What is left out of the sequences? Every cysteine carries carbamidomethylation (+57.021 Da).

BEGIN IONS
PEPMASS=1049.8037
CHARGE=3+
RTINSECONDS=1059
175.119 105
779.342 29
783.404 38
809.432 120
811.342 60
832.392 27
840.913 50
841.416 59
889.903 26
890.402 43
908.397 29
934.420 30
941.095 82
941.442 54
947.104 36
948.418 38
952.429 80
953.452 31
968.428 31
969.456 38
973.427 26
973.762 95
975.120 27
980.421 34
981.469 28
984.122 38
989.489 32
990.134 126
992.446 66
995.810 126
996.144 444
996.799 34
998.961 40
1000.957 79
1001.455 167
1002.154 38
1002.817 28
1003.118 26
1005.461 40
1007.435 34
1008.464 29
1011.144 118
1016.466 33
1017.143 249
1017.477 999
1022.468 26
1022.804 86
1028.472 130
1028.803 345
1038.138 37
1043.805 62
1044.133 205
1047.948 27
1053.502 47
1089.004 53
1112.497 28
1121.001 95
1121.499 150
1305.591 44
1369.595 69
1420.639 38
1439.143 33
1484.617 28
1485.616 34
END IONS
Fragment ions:
175.119,y1
1053.502,y9
1369.595,y13
1484.617,y14
811.342,y15++
908.397,y17++
980.421,y19++
1121.001,y22++
973.427,y28+++
832.392,b16++
889.903,b17++
1047.948,b21++
989.489,y9-CH4SO
1305.591,y13-CH4SO
779.342,y15-CH4SO++
948.418,y19-CH4SO++
1089.004,y22-CH4SO++
1112.497,y22-NH3++
809.432,b8-H3PO4
783.404,b16-H3PO4++
840.913,b17-H3PO4++
941.442,b20-H3PO4++
998.961,b21-H3PO4++
1420.639,b28-H2O++
1017.143,precursor-H3PO4+++
1028.472,precursor-CH4SO+++
1043.805,precursor-H2O+++
1044.133,precursor-NH3+++
841.416,b17-H3PO4++ isotope
890.402,b17++ isotope
1028.803,precursor-CH4SO+++ isotope
1121.499,y22++ isotope
1485.616,y14 isotope
Suggested sequence: KTPEGRAS(+79.97)PALGSGHHDGSGDSLEM(+15.99)SSLDR - 0.60; or KT(+79.97)PEGRASPALGSGHHDGSGDSLEM(+15.99)SSLDR - 0.30
The peaks do not settle the modification site.
Measured neutral mass: 3146.389 Da

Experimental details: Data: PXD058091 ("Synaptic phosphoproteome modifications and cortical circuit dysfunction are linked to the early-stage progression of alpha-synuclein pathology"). The sample material stems from Mus musculus. The sample: strain: C57; material: sensorimotor cortex homogenate; treatment: alpha-synuclein preformed fibrils; time: 3 months post-injection; extract: phosphopeptide enrichment (PolyMAC). Digestion: trypsin. Measured on Orbitrap Fusion Lumos (HCD).